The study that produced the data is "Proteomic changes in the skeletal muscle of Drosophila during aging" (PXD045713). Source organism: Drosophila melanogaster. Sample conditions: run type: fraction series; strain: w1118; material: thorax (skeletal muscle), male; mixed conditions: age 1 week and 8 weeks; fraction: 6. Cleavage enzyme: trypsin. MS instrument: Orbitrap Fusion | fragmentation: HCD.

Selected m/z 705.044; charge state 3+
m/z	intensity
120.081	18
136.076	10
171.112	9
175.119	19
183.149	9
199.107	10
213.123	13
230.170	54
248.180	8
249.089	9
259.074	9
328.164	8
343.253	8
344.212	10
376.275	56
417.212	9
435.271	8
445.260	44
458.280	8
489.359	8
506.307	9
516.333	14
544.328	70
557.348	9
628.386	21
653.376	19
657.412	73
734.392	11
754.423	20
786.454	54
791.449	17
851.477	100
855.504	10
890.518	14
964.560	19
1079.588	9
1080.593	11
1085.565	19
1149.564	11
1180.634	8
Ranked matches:
- (+229.16)-NTVLEM(+15.99)TDLPTFAFLR (prob. 0.99)
Elemental formula: C93[13C]4H154N21[15N]O28S; Monoisotopic mass: 2112.1128 Da; Bond coverage: 14 of 15; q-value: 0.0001; Protein match: UDP-glucuronosyltransferase (Ugt49B1, Q9W2J4); Taxon: Drosophila melanogaster; Neutral mass: 2112.110 Da; Order not fixed by the main ion series: F14-L15
What each peak is:
y1	175.119
y3	435.271
y4	506.307
y5	653.376
y6	754.423
y7	851.477
y8	964.560
y9	1079.588
y10	1180.634
b1	344.212
b2	445.260
b3	544.328
b4	657.412
b5	786.454
b8	1149.564
b8-CH4SO	1085.565
a3	516.333
internal PT-CO	171.112
internal PT	199.107
internal M(+15.99)T	249.089
internal PTFA	417.212
Imm-F	120.081
whole tag	230.170
y9 13C	1080.593